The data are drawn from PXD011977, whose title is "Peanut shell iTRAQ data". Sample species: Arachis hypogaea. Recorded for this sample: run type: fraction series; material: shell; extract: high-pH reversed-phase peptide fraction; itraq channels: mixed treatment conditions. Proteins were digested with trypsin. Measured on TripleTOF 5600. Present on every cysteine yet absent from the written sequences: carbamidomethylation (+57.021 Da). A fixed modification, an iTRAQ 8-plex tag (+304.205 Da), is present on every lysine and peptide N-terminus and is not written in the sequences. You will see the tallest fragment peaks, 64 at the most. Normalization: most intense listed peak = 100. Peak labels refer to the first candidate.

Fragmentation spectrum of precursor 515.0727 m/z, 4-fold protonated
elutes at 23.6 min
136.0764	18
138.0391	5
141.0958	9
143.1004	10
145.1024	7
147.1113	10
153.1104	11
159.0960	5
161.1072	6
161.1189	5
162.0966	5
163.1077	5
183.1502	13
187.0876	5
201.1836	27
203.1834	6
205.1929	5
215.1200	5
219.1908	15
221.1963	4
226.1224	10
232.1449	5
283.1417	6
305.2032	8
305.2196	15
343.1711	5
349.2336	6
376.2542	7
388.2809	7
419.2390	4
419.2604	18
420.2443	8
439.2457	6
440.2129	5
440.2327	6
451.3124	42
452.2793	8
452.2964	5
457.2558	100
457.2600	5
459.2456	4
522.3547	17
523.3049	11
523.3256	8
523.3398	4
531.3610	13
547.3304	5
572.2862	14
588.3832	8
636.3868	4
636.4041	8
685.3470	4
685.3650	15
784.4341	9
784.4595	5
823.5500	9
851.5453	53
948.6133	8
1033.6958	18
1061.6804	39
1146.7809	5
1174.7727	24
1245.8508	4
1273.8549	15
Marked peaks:
| m/z | ion |
|---|---|
| 232.1449 | y2 |
| 457.2558 | y4 |
| 572.2862 | y5 |
| 685.3650 | y6 |
| 784.4341 | y7 |
| 419.2604 | b1 |
| 851.5453 | b2 |
| 948.6133 | b3 |
| 1061.6804 | b4 |
| 1174.7727 | b5 |
| 1273.8549 | b6 |
| 343.1711 | y3-17 |
| 439.2457 | y4-18 |
| 440.2327 | y4-17 |
| 522.3547 | b4-18(2+) |
| 823.5500 | a2 |
| 1033.6958 | a4 |
| 1146.7809 | a5 |
| 1245.8508 | a6 |
| 283.1417 | internal PQG |
ID: NKPILVVLDPQGR, 99%
Modifications: only the fixed ones
Elemental formula: C79[13C]14H161N25[15N]2O24
Monoisotopic mass: 2056.2618 Da
Precursor mass error: -0.1 ppm
Intensity explained: 50%
Bonds covered: 10 of 12
Neutral mass: 2056.262 Da
Stretches of unproven order: P10-Q11, G12-R13